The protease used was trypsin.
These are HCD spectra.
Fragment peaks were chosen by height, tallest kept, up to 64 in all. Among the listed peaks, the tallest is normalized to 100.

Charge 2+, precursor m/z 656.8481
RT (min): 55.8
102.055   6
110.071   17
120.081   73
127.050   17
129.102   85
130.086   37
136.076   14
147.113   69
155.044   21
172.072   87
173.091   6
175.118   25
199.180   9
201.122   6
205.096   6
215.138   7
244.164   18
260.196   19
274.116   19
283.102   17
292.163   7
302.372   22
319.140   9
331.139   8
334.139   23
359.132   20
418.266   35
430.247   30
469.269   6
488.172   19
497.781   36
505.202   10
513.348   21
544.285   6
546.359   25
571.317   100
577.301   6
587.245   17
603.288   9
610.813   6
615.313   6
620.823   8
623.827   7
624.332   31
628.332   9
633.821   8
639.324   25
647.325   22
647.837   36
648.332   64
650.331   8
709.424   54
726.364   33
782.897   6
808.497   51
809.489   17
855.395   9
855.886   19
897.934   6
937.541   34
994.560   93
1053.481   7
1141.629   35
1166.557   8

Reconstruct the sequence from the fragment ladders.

Precursor record: m/z 656.8481 | charge 2+ | neutral mass 1311.682 Da.

We read the y series from the C-terminus, starting from water plus a proton (19.018):
y1 147.113: +128.095 = K
y2 260.196: +113.083 = L/I
y4 418.266: +158.070 = possibly A + S, or G + T (order not shown)
y5 546.359: +128.093 = K
y6 709.424: +163.065 = Y
y7 808.497: +99.073 = V
y8 937.541: +129.044 = E
y9 994.560: +57.019 = G
y10 1141.629: +147.069 = F
From: last y ion; to: whole peptide (MH+); difference: 171.06 = possibly G + N (order not shown)

b series | from N-terminus | start H+ (1.007):
b2 172.072: +171.065 = possibly G + N (order not shown)
b3 319.140: +147.068 = F
b? 505.202: +186.062 = possibly W, or A + D, or E + G (order not shown)
b? 1053.481: +548.279 = a stretch of undetermined residues
Remainder from the last b ion to MH+ minus water: 241.20 = possibly K + L/I (order not shown)

Sequence with mass gaps: (171.065 Da)FGEVYK(158.070 Da)LK. Each L may be isoleucine.

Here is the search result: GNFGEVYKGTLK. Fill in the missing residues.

Gap 171.065 -> GN (171.064)
Gap 158.070 -> GT (158.069)
The peptide's calculated mass is 1311.682 Da.

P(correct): 0.99
Annotation:
102.055 → imm. E
120.081 → imm. F
129.102 → y(1)-H2O
130.086 → y(1)-NH3
136.076 → imm. Y
147.113 → y(1)
155.044 → b(2)-NH3
172.072 → b(2)
205.096 → int. FG
215.138 → int. TL
260.196 → y(2)
292.163 → int. YK
319.140 → b(3)
334.139 → int. FGE
359.132 → b(4)-NH3
418.266 → y(4)
469.269 → y(8)++
488.172 → b(5)-NH3
497.781 → y(9)++
505.202 → b(5)
546.359 → y(5)
571.317 → y(10)++
587.245 → b(6)-NH3
628.332 → y(11)++
647.837 → parent-H2O++
648.332 → parent-NH3++
709.424 → y(6)
808.497 → y(7)
937.541 → y(8)
994.560 → y(9)
1053.481 → b(10)
1141.629 → y(10)